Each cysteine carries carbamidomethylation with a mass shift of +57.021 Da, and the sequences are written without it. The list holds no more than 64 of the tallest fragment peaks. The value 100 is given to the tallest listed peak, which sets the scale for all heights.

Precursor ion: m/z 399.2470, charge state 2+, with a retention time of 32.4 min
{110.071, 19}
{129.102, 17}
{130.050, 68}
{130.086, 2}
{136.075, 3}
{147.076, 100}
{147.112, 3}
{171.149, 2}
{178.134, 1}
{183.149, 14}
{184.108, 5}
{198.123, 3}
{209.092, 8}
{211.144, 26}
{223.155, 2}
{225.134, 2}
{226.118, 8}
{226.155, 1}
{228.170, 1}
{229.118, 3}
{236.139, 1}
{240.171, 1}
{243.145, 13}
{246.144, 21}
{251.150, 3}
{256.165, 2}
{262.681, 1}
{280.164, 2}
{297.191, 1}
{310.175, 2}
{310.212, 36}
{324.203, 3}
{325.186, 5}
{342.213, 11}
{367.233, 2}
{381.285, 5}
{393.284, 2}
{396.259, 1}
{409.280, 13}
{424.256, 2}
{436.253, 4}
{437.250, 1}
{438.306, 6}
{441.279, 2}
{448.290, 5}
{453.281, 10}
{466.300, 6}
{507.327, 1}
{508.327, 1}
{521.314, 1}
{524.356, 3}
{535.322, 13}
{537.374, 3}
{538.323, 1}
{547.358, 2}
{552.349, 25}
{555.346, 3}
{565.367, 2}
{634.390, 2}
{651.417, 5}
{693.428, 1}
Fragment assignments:
- 147.076: y1 +Q
- 226.155: b2 +KP
- 438.306: b4 +IV
- 537.374: b5 +V
- 651.417: b6 +N
- 130.050: y1-NH3
- 211.144: b4-NH3²⁺
- 634.390: b6-NH3
- 310.212: int. PIV
- 409.280: int. PIVV
Likeliest peptide: KPIVVNQ - 80%; or other - 20%
Neutral mass: 796.479 Da

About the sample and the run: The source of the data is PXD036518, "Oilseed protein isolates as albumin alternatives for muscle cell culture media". Sample details: organism: Glycine max; material: soybean protein isolate; extract: alkaline extraction, acid precipitation, soluble at pH 7.2, ultrafiltration 3 kDa. Digested with trypsin. MS/MS on Orbitrap Exploris 480, fragmentation by HCD.